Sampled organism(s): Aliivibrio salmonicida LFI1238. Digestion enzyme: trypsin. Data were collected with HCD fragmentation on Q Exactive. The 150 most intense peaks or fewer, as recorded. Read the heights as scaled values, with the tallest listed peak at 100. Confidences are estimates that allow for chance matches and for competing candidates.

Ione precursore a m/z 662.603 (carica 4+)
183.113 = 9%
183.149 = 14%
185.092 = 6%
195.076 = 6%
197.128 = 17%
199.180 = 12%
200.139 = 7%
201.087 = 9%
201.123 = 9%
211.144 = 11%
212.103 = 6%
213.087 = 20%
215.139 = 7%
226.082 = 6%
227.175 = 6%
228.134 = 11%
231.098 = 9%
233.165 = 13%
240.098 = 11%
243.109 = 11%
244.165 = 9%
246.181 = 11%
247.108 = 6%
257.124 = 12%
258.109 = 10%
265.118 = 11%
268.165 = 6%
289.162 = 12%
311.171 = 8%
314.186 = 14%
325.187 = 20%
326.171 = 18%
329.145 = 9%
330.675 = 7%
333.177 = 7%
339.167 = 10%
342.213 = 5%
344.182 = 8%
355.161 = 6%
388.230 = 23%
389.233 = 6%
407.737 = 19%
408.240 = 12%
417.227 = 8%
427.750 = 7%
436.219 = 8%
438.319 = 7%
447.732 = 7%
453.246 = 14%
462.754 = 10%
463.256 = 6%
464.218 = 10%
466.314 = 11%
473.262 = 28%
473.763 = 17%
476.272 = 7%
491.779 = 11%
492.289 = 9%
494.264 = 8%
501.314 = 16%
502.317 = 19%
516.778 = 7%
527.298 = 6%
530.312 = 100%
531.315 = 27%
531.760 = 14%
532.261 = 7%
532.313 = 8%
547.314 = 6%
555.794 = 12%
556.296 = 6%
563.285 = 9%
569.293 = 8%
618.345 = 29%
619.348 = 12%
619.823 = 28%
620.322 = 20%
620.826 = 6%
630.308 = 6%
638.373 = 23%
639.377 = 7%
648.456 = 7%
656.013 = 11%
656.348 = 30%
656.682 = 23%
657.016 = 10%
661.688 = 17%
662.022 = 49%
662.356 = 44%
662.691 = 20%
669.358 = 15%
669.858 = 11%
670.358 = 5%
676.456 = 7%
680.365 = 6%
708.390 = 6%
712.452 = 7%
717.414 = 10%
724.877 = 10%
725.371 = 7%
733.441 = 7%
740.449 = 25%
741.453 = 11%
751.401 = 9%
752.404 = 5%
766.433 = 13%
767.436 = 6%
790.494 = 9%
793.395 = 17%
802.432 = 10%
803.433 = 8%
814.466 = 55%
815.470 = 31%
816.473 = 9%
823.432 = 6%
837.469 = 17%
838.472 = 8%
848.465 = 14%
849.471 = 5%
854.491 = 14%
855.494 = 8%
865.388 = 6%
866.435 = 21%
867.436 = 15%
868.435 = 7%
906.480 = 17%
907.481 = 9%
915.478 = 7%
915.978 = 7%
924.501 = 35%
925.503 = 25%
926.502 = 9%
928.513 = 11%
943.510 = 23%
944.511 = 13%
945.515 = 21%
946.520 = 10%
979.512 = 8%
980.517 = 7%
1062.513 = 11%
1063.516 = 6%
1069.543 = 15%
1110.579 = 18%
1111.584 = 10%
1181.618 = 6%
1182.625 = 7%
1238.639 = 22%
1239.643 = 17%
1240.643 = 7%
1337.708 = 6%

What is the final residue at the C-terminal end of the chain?
Arginine, written R.

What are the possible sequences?
#1 M[Oxidation]RLIPLNQAEQVGAWSAQHIVNR 0.99

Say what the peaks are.
530.312: b4+; 924.501: y8+; 619.823: y11++; 531.315: b4+ 13C; 740.449: b6+; 925.503: y8+ 13C; 388.230: y3+; 638.373: y5+; 1238.639: y11+; 325.187: PLN internal; 620.322: y11++ 13C; 502.317: a4+; 1110.579: y9+; 837.469: y7+; 1239.643: y11+ 13C; 501.314: y4+; 669.358: y12++; 314.186: b5++; 854.491: b7+; 453.246: PLNQ internal; 766.433: y6+; 289.162: y2+; 555.794: y9++; 491.779: b8++; 741.453: b6+ 13C; 466.314: b4-CH4SO+; 228.134: VGA internal; 669.858: y12++ 13C; 1111.584: y9+ 13C; 462.754: y8++; 329.145: QAE internal; 926.502: y8+ 13C2; 790.494: b7-CH4SO+; 532.313: b4+ 13C2; 855.494: b7+ 13C; 417.227: b3+; 838.472: y7+ 13C; 427.750: b7++; 639.377: y5+ 13C; 1182.625: b10+; 1240.643: y11+ 13C2; 712.452: a6+; 527.298: b9++; 389.233: y3+ 13C; 556.296: y9++ 13C; 463.256: y8++ 13C; 620.826: y11++ 13C2; 1337.708: y12+; 767.436: y6+ 13C; 1181.618: y10+; 670.358: y12++ 13C2

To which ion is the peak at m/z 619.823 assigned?
m/z 619.823 is assigned as y11++, that is, the last 11 residues (GAWSAQHIVNR), charge 2+.

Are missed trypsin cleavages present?
1, after R2.

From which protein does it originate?
Glucosamine-6-phosphate deaminase (nagB, B6EN78), residues 1 to 23.